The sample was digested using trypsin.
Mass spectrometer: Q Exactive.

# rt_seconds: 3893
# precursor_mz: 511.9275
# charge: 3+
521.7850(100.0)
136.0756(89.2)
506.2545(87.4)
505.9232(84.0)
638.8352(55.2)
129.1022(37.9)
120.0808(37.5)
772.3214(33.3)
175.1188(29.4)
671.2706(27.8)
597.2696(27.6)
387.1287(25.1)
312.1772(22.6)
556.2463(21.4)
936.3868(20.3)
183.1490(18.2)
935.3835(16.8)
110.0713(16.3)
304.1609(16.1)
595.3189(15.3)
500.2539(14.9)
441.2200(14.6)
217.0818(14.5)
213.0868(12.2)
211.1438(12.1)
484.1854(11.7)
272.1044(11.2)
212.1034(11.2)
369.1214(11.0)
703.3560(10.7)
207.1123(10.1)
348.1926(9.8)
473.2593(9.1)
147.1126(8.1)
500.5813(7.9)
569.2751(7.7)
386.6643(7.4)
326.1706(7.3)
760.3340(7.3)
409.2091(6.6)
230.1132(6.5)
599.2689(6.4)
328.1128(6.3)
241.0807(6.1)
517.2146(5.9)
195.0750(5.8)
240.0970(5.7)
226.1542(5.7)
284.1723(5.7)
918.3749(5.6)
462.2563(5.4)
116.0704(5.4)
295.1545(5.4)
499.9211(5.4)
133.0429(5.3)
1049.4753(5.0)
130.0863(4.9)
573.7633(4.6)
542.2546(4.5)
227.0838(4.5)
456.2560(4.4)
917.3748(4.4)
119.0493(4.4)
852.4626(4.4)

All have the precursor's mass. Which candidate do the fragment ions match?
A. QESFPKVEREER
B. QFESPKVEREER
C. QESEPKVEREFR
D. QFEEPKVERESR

Option A. Matches (b and y ions) = 9 for A, 7 for B, 4 for C and 2 for D.

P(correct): 99%
Peak labels:
| m/z | ion |
|---|---|
| 521.7850 | y8²⁺ |
| 506.2545 | prec-NH3³⁺ |
| 505.9232 | prec-H2O³⁺ |
| 638.8352 | y10²⁺ |
| 120.0808 | F immonium |
| 175.1188 | y1 |
| 304.1609 | y2 |
| 595.3189 | y9²⁺ |
| 217.0818 | int ES |
| 703.3560 | y11²⁺ |
| 473.2593 | y7²⁺ |
| 409.2091 | y6²⁺ |
| 230.1132 | a2 |
| 328.1128 | b3-NH3 |
| 241.0807 | b2-NH3 |
| 240.0970 | b2-H2O |
| 226.1542 | int PK |
| 295.1545 | y4²⁺ |